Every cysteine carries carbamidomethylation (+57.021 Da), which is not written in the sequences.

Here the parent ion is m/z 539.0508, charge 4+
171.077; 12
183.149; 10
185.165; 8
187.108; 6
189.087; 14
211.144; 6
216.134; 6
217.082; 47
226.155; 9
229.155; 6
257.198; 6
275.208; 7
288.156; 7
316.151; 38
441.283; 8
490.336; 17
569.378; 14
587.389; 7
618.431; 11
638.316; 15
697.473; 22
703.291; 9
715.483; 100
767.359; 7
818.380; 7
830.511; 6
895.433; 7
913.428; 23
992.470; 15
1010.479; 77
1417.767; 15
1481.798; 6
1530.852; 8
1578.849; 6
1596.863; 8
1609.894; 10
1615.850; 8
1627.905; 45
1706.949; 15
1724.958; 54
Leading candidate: TDVLPPLTNDEKDPKSKKK (confident)
Formula: C94H161N25O32
Calculated monoisotopic mass: 2152.1739 Da
Error: +0.1 ppm
Share of listed intensity explained: 70%
Backbone bonds with an ion: 11 of 18
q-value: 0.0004
Order not shown by the fragments: T1-D2, T8-K12, S16-K17
Marked peaks: [(183.149, "LP-CO internal"), (189.087, "a2"), (211.144, "LP internal"), (216.134, "KS internal"), (217.082, "b2"), (226.155, "PK internal"), (257.198, "y2-H2O"), (275.208, "y2"), (288.156, "a3"), (316.151, "b3"), (441.283, "PKSK internal"), (490.336, "y4"), (569.378, "PKSKK internal"), (618.431, "y5"), (638.316, "PPLTND internal"), (697.473, "y6-H2O"), (715.483, "y6"), (830.511, "y7"), (1417.767, "y12"), (1530.852, "y13"), (1609.894, "y14-H2O"), (1627.905, "y14"), (1706.949, "y15-H2O"), (1724.958, "y15")]

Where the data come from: The sample derives from Caenorhabditis elegans. Sample conditions: strain: syp-4::ha(ie29); gfp::cosa-1(meIs8); genotype: HA-tagged SYP-4, GFP-tagged COSA-1; material: meiotic nuclei from germline; time: young adult (48 hours after L1); medium: peptone-enriched nematode growth medium with E. coli OP50; treatment: bait: anti-HA antibody (SYP-4::HA); extract: anti-HA immunoprecipitation, in-gel digestion. The peptides come from proteins digested with chymotrypsin.